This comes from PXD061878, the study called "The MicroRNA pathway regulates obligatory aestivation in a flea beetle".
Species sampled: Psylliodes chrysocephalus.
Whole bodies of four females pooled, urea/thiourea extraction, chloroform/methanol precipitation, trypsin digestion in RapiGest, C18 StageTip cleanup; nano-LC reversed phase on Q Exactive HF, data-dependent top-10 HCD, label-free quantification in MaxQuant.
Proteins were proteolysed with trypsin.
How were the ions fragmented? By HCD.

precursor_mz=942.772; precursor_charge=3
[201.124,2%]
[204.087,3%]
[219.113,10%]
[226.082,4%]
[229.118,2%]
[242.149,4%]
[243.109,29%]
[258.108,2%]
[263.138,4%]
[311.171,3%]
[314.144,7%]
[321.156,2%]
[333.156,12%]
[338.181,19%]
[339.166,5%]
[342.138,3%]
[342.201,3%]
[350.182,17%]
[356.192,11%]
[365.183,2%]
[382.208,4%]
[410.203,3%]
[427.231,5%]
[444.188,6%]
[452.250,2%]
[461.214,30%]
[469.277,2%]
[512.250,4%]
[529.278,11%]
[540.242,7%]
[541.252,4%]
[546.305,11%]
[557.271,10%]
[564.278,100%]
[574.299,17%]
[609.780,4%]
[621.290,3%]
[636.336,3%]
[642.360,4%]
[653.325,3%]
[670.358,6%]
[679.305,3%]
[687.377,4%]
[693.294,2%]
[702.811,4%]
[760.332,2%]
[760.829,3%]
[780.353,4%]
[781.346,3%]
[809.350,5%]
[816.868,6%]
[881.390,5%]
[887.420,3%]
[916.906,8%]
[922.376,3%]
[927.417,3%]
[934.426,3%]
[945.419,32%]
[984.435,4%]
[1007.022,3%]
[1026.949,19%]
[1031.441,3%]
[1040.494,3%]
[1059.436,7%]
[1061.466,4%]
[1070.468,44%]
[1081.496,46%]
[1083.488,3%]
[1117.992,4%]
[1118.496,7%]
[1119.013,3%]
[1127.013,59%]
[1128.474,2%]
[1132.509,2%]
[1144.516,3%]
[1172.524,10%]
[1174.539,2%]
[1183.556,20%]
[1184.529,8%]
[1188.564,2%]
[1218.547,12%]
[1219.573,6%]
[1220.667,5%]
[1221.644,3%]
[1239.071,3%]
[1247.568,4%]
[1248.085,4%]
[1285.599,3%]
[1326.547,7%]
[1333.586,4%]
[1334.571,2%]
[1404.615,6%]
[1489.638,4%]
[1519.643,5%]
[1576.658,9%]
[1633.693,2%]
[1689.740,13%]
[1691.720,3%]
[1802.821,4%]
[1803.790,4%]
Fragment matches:
201.124: internal-LS
219.113: b(2)
229.118: internal-LD
242.149: internal-QI
243.109: internal-NQ
258.108: internal-GAE
314.144: internal-ANQ
321.156: y(2)-NH3
333.156: b(3)
338.181: y(2)
356.192: internal-NQI
427.231: internal-ANQI
444.188: b(4)-NH3
461.214: b(4)
469.277: internal-NQIL
541.252: y(9)²⁺
546.305: a(5)
557.271: b(5)-NH3
564.278: y(4)
574.299: b(5)
609.780: y(10)²⁺
670.358: b(6)-NH3
679.305: y(5)
687.377: b(6)
702.811: y(12)²⁺
760.332: y(13)²⁺
760.829: y(13)²⁺ iso1
780.353: y(6)
816.868: y(14)²⁺
881.390: y(15)²⁺
916.906: y(16)²⁺
927.417: y(7)
945.419: y(17)²⁺
984.435: y(8)
1026.949: y(18)²⁺
1061.466: y(19)-H2O²⁺
1070.468: y(19)²⁺
1081.496: y(9)
1117.992: y(20)-H2O²⁺
1118.496: y(20)-NH3²⁺
1127.013: y(20)²⁺
1174.539: y(21)-H2O²⁺
1183.556: y(21)²⁺
1218.547: y(10)
1239.071: y(22)-NH3²⁺
1247.568: y(22)²⁺
1333.586: y(11)
1404.615: y(12)
1519.643: y(13)
Top candidate: FANQILSYGAELDADHPGFTDPEYR
Confidence: 99%
Modified residues: none; Calculated mass: 2825.2933 Da; Intensity explained: 73%; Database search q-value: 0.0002; Protein: phenylalanine 4-monooxygenase (PSYICH_LOCUS2991, A0A9P0G8Q8); Taxon: Psylliodes chrysocephalus; Residues whose order the peaks leave open: F1-A2, P22-E23, Y24-R25